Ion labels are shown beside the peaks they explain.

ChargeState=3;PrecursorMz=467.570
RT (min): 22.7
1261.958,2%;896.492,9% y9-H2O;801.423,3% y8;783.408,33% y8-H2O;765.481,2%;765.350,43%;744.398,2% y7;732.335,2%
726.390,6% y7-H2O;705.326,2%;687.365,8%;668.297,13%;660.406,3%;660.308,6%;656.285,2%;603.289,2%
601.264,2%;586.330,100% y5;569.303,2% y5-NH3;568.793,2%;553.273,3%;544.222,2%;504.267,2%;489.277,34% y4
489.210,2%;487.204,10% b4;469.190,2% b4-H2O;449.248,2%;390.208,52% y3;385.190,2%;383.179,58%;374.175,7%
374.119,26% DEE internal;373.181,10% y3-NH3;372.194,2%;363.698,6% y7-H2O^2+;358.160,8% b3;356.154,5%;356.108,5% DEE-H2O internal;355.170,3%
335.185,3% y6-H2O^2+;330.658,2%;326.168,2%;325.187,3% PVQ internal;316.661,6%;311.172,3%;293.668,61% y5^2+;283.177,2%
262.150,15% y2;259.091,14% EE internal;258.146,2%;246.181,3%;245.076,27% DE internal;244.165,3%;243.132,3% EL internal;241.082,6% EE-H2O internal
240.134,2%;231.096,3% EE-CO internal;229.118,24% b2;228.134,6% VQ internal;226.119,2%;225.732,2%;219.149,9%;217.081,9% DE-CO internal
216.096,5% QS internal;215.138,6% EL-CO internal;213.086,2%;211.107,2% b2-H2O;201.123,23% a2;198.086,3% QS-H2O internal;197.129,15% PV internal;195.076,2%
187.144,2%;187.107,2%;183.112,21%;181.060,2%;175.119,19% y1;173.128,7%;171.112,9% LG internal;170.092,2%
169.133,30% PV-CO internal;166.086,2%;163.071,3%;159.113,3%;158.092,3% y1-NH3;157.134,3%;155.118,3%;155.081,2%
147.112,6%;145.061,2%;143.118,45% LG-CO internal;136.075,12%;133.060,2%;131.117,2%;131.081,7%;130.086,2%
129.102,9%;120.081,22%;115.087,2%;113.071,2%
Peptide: LDEELGGTPVQSR
Est. probability: 0.99
Mods: none; Monoisotopic mass: 1399.6943 Da; Explained intensity: 65%; Source protein: Gelsolin (GSN, P06396); Neutral mass: 1399.688 Da

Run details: The sample was obtained from Homo sapiens. The study characterises the normal human urinary proteome and endogenous peptidome as a reference for biomarker discovery. Urine from six healthy individuals was separated by ultrafiltration into a protein fraction and an endogenous peptide fraction, which were each fractionated and analysed by LC-MS/MS in duplicate injections. Experimental condition: material: urine; clinical group: healthy; extract: protein fraction (ultrafiltration retentate, digested); fraction: fraction 3-5; method: LC-MS/MS, Q Exactive. Dissociation method: HCD.